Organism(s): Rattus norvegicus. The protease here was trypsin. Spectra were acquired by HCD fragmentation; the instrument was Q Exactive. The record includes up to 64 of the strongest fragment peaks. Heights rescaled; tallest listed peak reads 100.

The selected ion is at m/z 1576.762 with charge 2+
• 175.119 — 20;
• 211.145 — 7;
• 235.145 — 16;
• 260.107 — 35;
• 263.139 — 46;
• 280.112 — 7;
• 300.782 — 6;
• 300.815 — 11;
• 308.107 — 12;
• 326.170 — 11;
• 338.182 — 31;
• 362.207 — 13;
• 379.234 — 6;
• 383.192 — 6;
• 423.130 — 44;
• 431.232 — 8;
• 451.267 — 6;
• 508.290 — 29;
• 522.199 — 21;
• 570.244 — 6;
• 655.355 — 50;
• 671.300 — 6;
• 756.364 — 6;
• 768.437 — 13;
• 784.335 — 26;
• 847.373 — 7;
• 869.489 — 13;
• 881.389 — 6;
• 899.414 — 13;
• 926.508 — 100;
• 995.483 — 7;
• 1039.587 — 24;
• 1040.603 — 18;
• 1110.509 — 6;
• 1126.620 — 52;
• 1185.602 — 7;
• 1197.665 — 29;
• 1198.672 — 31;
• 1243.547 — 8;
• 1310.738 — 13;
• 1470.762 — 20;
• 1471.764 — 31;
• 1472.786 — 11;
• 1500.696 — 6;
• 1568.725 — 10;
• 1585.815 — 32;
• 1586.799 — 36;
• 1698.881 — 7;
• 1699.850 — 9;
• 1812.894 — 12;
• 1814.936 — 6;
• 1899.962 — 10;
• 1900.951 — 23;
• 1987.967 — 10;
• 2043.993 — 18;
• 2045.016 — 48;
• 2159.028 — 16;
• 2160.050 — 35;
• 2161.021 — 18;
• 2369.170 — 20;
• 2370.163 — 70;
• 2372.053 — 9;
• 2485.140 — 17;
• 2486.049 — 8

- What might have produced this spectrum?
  {"YVVC(+57.02)FDPLDGSSNIDC(+57.02)LASIGTIFGIYR": 0.99}

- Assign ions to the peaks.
  - y1, 175.119
- internal-PL, 211.145
- a2, 235.145
- internal-VC(+57.02), 260.107
- b2, 263.139
- internal-C(+57.02)F-CO, 280.112
- internal-C(+57.02)F, 308.107
- internal-DPL, 326.170
- y2, 338.182
- b3, 362.207
- internal-PLDG, 383.192
- internal-C(+57.02)FD, 423.130
- y3, 451.267
- y4, 508.290
- internal-VC(+57.02)FD, 522.199
- y5, 655.355
- y6, 768.437
- b6, 784.335
- y7, 869.489
- b7, 881.389
- y8, 926.508
- y9, 1039.587
- y10, 1126.620
- y11, 1197.665
- y11 isotope, 1198.672
- y12, 1310.738
- y13, 1470.762
- y13 isotope, 1471.764
- y14, 1585.815
- y15, 1698.881
- y17, 1899.962
- y17 isotope, 1900.951
- y19, 2043.993
- y20, 2159.028
- y22, 2369.170

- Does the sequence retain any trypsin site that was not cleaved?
  The peptide contains none.

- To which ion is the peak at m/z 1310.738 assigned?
  The ion at m/z 1310.738 is y12, corresponding to the last 12 residues (LASIGTIFGIYR), charge 1+.